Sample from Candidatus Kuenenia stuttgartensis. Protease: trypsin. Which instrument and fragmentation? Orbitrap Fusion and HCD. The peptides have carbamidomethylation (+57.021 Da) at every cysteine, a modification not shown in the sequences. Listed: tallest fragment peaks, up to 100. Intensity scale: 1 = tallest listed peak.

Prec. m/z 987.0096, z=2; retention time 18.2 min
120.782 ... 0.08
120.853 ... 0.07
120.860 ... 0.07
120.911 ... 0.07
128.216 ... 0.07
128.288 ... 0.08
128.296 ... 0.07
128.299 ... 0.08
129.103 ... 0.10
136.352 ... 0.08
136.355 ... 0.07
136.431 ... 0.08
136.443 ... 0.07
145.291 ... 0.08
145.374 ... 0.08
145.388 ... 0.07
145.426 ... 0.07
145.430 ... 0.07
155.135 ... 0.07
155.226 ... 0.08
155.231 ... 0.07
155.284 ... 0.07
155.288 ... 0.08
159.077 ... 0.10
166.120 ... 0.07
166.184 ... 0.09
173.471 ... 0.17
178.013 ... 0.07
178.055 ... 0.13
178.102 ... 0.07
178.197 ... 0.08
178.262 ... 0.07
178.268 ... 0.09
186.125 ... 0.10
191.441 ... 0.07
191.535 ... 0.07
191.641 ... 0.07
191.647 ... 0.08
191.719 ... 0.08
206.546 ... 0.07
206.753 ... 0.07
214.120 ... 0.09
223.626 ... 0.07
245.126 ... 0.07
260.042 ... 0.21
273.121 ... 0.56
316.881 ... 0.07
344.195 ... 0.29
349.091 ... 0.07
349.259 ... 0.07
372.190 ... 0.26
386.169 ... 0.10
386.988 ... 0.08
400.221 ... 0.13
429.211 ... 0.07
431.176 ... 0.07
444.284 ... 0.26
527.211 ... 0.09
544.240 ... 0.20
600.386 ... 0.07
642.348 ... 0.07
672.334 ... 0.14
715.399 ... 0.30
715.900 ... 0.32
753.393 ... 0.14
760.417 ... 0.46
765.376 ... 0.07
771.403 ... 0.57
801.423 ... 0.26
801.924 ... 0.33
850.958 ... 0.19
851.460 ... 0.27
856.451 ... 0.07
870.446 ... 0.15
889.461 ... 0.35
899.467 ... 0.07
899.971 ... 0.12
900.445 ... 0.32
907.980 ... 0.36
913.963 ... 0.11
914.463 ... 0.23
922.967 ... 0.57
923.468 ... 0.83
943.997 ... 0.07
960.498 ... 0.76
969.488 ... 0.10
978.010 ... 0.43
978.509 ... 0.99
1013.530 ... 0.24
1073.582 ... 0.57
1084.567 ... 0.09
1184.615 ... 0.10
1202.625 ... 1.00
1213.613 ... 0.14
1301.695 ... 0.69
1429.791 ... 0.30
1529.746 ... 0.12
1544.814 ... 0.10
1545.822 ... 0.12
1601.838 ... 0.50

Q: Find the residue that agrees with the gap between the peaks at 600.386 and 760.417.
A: Gap 160.031: cysteine (C) with carbamidomethylation, residue mass 160.031.

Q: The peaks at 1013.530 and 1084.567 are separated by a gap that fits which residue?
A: Spacing 71.037 -> alanine (A), residue mass 71.037.

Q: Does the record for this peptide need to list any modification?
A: No modifications to list.

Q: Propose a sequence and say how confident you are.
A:
1. SANVGDKVEIAECRPISK, 99%

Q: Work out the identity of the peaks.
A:
129.10	y1-H2O
159.08	b2
186.13	int. NV-CO
214.12	int. NV
245.13	a3
273.12	b3
344.20	a4
372.19	b4
386.17	int. NVGD
400.22	int. VGDK
429.21	b5
444.28	y4
527.21	b6-NH3
544.24	b6
600.39	y5
642.35	y11-H2O++
672.33	b7
715.40	y12++
715.90	y12++ isotope
753.39	b8-H2O
760.42	y6
765.38	b14++
771.40	b8
801.42	y14++
801.92	y14++ isotope
850.96	y15++
851.46	y15++ isotope
870.45	b16++
889.46	y7
899.47	y16-NH3++
899.97	y16-NH3++ isotope
900.45	b9
907.98	y16++
913.96	b17++
914.46	b17++ isotope
960.50	y8
978.01	prec-H2O++
978.51	prec-NH3++
1013.53	b10
1073.58	y9
1084.57	b11
1184.62	y10-H2O
1202.63	y10
1213.61	b12
1301.70	y11
1429.79	y12
1529.75	b14
1544.81	y13
1545.82	y13 isotope
1601.84	y14

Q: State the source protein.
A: Small ribosomal subunit protein uS17 (rpsQ, Q1Q148, Kuenenia stuttgartiensis), residues 58 to 75.

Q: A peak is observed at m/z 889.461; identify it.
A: At m/z 889.461 the ion is y7, which denotes the last 7 residues (ECRPISK), charge 1+.

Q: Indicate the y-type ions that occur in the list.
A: y4, y5, y6, y7, y8, y9, y10, y11, y12, y13, y14, y15 and y16.